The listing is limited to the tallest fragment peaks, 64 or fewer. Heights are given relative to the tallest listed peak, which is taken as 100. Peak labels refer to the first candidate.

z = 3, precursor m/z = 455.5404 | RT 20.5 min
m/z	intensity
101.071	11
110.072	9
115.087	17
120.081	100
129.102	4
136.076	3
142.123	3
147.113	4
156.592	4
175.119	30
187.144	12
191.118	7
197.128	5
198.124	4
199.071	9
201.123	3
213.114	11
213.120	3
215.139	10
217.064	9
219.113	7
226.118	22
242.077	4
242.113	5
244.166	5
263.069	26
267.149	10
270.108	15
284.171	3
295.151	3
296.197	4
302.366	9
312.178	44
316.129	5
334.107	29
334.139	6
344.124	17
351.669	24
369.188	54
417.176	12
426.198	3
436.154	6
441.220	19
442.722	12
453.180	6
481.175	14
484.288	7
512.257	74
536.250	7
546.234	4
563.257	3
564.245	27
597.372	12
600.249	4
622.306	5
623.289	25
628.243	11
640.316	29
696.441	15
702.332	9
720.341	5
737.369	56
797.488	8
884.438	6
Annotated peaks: 120.081: F immonium | 512.257: y4 | 737.369: y6 | 369.188: y6++ | 312.178: y2 | 175.119: y1 | 640.316: y5 | 334.107: b3 | 564.245: b5-CH4SO | 263.069: b2 | 623.289: y5-NH3 | 226.118: int PQ | 441.220: y3 | 270.108: b3-CH4SO | 481.175: b4 | 417.176: b4-CH4SO | 442.722: y7++ | 628.243: b5 | 101.071: Q immonium | 199.071: b2-CH4SO | 110.072: H immonium | 219.113: int AF | 191.118: int AF-CO | 453.180: a4 | 334.139: int DAF | 884.438: y7 | 622.306: y5-H2O | 720.341: y6-NH3 | 600.249: a5 | 198.124: int PQ-CO | 156.592: y2++ | 563.257: int PQAEH | 295.151: y2-NH3 | 426.198: int PQAE
Top hit: M[Oxidation]DAFFPQAEHR
Estimated confidence: high, 99%
Chemical formula: C60H85N17O18S
Precursor error: +1.1 ppm
Backbone bonds with an ion: 9 of 10
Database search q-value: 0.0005
Measured neutral mass: 1363.599 Da

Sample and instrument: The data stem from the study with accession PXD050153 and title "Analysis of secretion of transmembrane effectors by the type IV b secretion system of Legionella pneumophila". The specimen is from Legionella pneumophila. Digestion of the proteins employed trypsin. Mass spectrometer Q Exactive, fragmentation HCD.